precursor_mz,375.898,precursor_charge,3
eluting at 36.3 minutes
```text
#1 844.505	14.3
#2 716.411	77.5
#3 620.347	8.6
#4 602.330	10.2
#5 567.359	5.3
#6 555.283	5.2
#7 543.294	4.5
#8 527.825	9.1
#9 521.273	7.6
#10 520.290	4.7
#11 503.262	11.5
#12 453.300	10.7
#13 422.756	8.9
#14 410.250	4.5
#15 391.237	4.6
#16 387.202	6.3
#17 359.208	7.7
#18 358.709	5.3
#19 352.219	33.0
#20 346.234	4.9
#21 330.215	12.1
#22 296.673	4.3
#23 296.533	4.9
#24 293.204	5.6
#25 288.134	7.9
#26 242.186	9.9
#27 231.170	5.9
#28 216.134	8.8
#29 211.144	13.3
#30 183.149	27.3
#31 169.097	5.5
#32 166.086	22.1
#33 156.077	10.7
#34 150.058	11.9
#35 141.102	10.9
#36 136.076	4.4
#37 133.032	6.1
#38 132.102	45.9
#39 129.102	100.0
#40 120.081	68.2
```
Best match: APLKPVRITM
Assignment confidence: secure
PTMs: none | Matched intensity: 33% | Bonds covered: 6 of 9 | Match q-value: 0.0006 | Protein match: G-rich sequence factor 1 (GRSF1, Q12849)
Annotated peaks: 141.102 a2, 150.058 y1, 169.097 b2, 352.219 y9^3+, 358.709 y6^2+, 422.756 y7^2+, 503.262 y4-17, 520.290 y4, 527.825 y9^2+, 567.359 internal-PVRIT, 602.330 y5-17, 716.411 y6, 844.505 y7

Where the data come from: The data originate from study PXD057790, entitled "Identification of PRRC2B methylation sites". The specimen is from Homo sapiens. Sample conditions: strain: HEK 293T; extract: chymotrypsin digest. The protease used was chymotrypsin. Measured on Q Exactive (HCD).